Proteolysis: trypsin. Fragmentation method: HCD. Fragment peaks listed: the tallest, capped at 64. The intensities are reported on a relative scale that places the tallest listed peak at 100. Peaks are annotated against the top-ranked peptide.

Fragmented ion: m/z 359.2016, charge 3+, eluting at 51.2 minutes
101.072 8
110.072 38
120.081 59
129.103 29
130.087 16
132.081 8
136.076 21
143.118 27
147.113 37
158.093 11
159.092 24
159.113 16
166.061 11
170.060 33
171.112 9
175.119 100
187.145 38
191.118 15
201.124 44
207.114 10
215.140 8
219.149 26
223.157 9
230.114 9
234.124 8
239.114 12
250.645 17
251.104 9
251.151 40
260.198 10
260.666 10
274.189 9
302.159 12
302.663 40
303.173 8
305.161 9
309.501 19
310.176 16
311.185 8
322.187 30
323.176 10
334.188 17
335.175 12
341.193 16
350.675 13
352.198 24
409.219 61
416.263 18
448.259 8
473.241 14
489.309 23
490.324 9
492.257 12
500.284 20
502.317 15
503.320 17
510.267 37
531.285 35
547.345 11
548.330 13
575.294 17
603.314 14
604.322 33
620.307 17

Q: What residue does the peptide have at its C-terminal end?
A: Arginine, written R.

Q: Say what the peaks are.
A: 110.072 is imm H, 120.081 is imm F, 158.093 is y1-NH3, 175.119 is y1, 223.157 is a2, 251.151 is b2, 305.161 is y2-NH3, 322.187 is y2, 352.198 is b3, 409.219 is y3, 473.241 is y8-NH3++, 492.257 is y4-H2O, 510.267 is y4

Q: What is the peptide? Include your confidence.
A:
1) LHTLTTSFR - 0.99

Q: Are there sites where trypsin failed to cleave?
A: Zero.

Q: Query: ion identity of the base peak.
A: mz=175.119; ion=y1; description=the last residue (R), charge 1+